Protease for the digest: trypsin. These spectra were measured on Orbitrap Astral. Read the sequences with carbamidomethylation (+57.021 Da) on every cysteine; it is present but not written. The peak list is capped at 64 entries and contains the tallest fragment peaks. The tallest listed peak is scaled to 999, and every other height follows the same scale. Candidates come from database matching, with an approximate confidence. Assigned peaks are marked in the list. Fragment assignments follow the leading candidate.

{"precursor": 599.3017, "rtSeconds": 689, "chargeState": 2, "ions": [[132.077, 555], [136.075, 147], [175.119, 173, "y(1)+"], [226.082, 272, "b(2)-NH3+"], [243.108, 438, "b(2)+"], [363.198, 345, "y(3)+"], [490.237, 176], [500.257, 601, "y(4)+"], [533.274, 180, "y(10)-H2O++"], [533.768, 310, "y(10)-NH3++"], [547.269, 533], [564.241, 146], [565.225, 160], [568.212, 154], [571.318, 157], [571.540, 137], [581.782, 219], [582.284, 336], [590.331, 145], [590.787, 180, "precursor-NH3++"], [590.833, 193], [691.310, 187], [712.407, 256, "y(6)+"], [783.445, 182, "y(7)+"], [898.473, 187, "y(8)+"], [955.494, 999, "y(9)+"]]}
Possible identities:
  NQGDALVHSTR, 0.99
Theoretical neutral mass: 1196.5898 Da
Precursor error: -0.8 ppm
Intensity explained: 56%
Backbone bonds with an ion: 7 of 10
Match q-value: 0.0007